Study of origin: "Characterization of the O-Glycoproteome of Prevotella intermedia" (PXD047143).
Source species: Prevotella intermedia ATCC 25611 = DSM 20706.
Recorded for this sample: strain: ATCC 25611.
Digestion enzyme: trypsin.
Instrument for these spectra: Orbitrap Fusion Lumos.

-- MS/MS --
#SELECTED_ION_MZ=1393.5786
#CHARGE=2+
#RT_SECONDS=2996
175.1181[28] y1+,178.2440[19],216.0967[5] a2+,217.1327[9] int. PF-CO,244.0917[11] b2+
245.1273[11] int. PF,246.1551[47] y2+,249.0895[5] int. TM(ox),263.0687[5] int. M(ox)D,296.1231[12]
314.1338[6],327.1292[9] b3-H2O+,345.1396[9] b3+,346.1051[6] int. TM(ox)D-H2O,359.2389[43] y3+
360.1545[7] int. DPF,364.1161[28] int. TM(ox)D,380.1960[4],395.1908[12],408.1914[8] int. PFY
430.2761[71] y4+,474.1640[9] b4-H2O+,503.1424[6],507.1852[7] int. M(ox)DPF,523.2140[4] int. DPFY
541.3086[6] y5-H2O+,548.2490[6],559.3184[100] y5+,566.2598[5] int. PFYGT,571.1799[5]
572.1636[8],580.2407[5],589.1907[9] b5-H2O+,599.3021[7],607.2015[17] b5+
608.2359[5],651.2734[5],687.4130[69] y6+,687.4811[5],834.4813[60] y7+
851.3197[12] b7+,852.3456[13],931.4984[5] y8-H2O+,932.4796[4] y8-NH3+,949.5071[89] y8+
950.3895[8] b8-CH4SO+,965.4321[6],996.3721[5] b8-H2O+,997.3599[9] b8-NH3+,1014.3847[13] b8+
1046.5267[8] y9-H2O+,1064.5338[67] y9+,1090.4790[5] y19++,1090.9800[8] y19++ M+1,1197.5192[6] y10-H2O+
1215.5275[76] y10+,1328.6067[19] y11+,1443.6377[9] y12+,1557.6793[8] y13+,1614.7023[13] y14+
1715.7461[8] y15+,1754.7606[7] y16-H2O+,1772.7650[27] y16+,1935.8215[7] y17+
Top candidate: NETM(ox)DPFYGTGNDIC(triox)DDFKEALAR
How sure: good
PTMs: oxidation on M4 and trioxidation on C15
Theoretical neutral mass: 2785.1483 Da
Precursor error: -2.0 ppm
Matched intensity: 89%
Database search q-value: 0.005
Neutral mass: 2785.143 Da
Stretches of unproven order: N1-E2, M4-D5, P6-F7